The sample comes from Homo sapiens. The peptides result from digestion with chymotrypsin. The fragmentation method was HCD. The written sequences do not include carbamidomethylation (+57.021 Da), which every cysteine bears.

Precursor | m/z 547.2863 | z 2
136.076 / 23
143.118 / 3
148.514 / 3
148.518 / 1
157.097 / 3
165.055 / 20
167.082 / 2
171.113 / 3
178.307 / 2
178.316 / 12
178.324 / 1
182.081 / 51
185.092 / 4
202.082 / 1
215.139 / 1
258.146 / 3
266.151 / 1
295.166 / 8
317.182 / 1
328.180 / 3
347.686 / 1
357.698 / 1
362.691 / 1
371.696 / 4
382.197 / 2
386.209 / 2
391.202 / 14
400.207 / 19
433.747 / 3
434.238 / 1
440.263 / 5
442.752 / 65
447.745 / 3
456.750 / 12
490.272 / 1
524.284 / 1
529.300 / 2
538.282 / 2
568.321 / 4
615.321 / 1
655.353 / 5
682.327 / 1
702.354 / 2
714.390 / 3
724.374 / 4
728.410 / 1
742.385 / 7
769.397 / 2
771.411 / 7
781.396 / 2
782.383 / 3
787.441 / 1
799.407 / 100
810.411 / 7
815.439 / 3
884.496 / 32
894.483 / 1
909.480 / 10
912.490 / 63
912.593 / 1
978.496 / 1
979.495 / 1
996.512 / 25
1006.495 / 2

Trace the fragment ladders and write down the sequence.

Charge 2+ and m/z 547.2863 put the neutral mass of the precursor at 1092.558 Da.

y series, reading in from the C-terminus, initial value water plus a proton (19.018):
y1 182.081: +163.063 = Y
y2 295.166: +113.085 = L/I
y? 810.411: +515.245 = an unassigned stretch
y? 909.480: +99.069 = V
y? 996.512: +87.032 = S
Subtracting the last y ion from MH+: 97.05 = P

Take a proton (1.007) as the start and read the b series from the N-terminus:
b2 185.092: +184.085 = a gap consistent with P + S
b4 440.263: +255.171 = a gap consistent with R + V
b5 568.321: +128.058 = Q
b6 655.353: +87.032 = S
b7 742.385: +87.032 = S
b8 799.407: +57.022 = G
b9 912.490: +113.083 = L/I
Taking water and the last b ion from MH+ leaves 163.06 = Y

The complement of y 810.411 lies 156.10 from b 440.263: R

Match: PSVRQSSGLY, calculated mass 1092.556 Da. The mass differences alone cannot distinguish L from I.

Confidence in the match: 99%
Fragment ions:
m/z 799.407: b8
m/z 912.490: b9
m/z 182.081: y1
m/z 884.496: a9
m/z 996.512: y9
m/z 136.076: Imm-Y
m/z 400.207: b8++
m/z 391.202: b8-H2O++
m/z 456.750: b9++
m/z 909.480: y8
m/z 295.166: y2
m/z 742.385: b7
m/z 810.411: y7
m/z 771.411: a8
m/z 440.263: b4
m/z 655.353: b6
m/z 185.092: b2
m/z 724.374: b7-H2O
m/z 371.696: b7++
m/z 568.321: b5
m/z 143.118: internal GL-CO
m/z 171.113: internal GL
m/z 157.097: a2
m/z 447.745: b9-H2O++
m/z 328.180: b6++
m/z 258.146: internal SGL
m/z 714.390: a7
m/z 782.383: b8-NH3
m/z 781.396: b8-H2O
m/z 538.282: parent-H2O++
m/z 167.082: b2-H2O
m/z 362.691: b7-H2O++
m/z 979.495: y9-H2O 13C
m/z 978.496: y9-H2O
m/z 266.151: b3-H2O
m/z 894.483: b9-H2O